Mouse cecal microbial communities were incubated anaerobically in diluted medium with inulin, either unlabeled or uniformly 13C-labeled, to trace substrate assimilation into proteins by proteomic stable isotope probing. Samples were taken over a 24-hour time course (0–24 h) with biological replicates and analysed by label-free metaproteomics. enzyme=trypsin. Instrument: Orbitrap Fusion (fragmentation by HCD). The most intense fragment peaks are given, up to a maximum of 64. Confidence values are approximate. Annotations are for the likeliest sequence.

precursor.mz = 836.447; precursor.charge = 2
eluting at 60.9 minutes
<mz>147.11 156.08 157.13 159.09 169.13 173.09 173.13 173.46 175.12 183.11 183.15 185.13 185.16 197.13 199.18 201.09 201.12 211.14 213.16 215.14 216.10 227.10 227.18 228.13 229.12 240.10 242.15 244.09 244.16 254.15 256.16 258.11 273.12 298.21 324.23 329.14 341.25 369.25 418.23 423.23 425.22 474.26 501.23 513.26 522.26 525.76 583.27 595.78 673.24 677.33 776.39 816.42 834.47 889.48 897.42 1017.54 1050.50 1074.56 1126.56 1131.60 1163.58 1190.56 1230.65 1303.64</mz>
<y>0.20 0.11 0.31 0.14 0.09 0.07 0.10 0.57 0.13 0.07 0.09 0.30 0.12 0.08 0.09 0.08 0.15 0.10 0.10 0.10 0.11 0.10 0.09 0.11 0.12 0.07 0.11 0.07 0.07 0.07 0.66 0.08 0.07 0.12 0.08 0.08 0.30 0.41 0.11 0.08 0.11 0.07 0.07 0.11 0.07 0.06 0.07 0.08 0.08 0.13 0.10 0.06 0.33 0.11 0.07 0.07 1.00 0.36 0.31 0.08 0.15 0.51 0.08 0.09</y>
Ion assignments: y1+ at 147.11 | a2+ at 157.13 | b2+ at 185.13 | b3+ at 256.16 | int. AII at 298.21 | int. IIP at 324.23 | a4+ at 341.25 | b4+ at 369.25 | y4+ at 522.26 | y10++ at 595.78 | y10-CH4SO+ at 1126.56 | y10+ at 1190.56 | y11+ at 1303.64
Interpretation: LAAIIPEEEAIDLM(+15.99)K
How sure: 90%
Mods: oxidation on M14 | Elemental formula: C74H126N16O25S | Calculated mass: 1670.8801 Da | Intensity explained: 34% | Bonds covered: 6 of 14